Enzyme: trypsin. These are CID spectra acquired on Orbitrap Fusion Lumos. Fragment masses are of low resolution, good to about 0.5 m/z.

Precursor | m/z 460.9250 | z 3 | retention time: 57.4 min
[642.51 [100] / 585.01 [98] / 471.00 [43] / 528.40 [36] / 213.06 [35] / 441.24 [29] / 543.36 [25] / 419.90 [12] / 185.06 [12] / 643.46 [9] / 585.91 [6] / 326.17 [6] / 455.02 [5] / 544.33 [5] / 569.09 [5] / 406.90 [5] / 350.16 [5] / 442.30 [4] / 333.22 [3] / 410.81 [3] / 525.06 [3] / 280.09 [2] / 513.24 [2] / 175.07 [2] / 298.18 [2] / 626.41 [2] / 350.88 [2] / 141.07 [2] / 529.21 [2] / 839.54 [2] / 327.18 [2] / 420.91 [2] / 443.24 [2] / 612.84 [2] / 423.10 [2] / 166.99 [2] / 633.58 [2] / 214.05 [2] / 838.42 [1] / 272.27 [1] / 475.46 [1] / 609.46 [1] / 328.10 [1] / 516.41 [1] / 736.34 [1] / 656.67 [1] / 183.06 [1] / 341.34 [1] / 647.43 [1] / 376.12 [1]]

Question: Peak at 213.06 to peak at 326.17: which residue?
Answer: Measured gap 113.11 versus residue mass 113.08: a match to leucine or isoleucine (L/I).

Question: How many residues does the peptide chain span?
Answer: Number of residues: 12.

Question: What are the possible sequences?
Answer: PDIDQLRPISAR (0.99)

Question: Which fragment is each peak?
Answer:
ion	m/z
y_11^2	642.51
y_10^2	585.01
y_8^2	471.00
y_9^2	528.40
b_2	213.06
b_4	441.24
y_5	543.36
b_7^2	419.90
a_2	185.06
b_3	326.17
precursor-18^3	455.02
y_5 isotope	544.33
y_7^2	406.90
y_6^2	350.16
b_4 isotope	442.30
y_3	333.22
b_7-18^2	410.81
b_9^2	525.06
y_1	175.07
a_3	298.18
b_7	838.42

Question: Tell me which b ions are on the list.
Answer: b2, b3, b4, b7 and b9.

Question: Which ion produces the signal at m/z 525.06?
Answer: The ion b_9^2 gives the peak at m/z 525.06; it corresponds to the first 9 residues (PDIDQLRPI), charge 2+.

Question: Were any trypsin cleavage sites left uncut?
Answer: It has none.